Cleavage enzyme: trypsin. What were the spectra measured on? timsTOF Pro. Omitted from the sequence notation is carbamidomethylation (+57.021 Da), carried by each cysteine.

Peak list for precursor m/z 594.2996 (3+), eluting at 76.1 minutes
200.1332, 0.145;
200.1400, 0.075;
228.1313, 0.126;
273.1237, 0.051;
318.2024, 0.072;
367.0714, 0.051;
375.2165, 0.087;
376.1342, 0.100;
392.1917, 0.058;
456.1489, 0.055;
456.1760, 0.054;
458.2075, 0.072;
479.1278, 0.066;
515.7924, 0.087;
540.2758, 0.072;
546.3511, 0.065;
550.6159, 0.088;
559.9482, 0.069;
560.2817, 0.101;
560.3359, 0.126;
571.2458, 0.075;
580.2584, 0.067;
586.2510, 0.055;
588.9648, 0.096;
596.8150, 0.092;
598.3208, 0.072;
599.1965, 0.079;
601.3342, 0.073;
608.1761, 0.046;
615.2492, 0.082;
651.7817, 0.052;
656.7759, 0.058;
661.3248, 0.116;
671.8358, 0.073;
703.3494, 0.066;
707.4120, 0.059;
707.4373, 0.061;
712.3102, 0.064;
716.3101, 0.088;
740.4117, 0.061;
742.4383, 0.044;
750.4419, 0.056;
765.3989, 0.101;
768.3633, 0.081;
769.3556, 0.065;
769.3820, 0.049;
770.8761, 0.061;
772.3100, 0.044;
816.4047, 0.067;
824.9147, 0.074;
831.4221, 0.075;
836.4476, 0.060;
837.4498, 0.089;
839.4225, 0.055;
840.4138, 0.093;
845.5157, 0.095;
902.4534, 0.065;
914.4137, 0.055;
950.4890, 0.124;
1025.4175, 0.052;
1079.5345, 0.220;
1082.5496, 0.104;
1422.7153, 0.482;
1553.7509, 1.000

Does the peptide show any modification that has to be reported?
None.

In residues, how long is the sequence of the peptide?
15 residues in total.

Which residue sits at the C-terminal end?
K = lysine.

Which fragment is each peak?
[(200.1400, "a_2"), (228.1313, "b_2"), (375.2165, "y_3"), (540.2758, "y_9++"), (560.3359, "y_5"), (571.2458, "b_5-H2O"), (596.8150, "y_10++"), (661.3248, "y_11++"), (703.3494, "y_12-NH3++"), (707.4120, "y_6"), (768.3633, "b_13++"), (824.9147, "y_14-H2O++"), (836.4476, "y_7"), (950.4890, "y_8"), (1079.5345, "y_9"), (1422.7153, "y_12"), (1553.7509, "y_13")]

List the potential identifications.
NIMTELENEFGKEVK
Conf.: almost certain